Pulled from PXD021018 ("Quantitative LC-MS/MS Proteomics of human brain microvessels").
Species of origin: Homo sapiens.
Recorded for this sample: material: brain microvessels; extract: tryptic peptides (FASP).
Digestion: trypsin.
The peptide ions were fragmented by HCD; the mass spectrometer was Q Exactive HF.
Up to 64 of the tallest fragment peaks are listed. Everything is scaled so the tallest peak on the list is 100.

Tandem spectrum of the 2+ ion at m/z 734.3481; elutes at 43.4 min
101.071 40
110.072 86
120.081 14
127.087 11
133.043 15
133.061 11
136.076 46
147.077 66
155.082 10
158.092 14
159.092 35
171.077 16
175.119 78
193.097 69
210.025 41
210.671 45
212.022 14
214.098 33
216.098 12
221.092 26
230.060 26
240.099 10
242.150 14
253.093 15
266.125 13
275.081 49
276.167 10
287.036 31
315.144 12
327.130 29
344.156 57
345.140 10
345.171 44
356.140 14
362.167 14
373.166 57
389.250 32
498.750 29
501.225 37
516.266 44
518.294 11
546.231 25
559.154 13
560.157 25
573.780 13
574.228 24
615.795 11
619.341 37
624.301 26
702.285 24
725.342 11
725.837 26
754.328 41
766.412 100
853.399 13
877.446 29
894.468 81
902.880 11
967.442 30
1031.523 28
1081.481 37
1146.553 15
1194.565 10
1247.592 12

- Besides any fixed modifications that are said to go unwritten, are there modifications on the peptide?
  No, none.

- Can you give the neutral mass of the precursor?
  1466.682 Da. Working: subtract the proton mass 1.00728 from the m/z, then multiply by 2.

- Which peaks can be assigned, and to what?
  175.119	y1+
276.167	y2+
389.250	y3+
518.294	y4+
619.341	y5+
766.412	y6+
894.468	y7+
1031.523	y8+
516.266	y8++
1146.553	y9+
573.780	y9++
1247.592	y10+
624.301	y10++
221.092	b2+
574.228	b5+
702.285	b6+
158.092	y1-NH3+
877.446	y7-NH3+
615.795	y10-NH3++
193.097	a2+
546.231	a5+
725.342	parent-H2O++
725.837	parent-NH3++
253.093	int DH
266.125	int HQ
101.071	imm(Q)
110.072	imm(H)
120.081	imm(F)
136.076	imm(Y)

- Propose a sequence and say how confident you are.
  GYTDHQFTELTR, 99%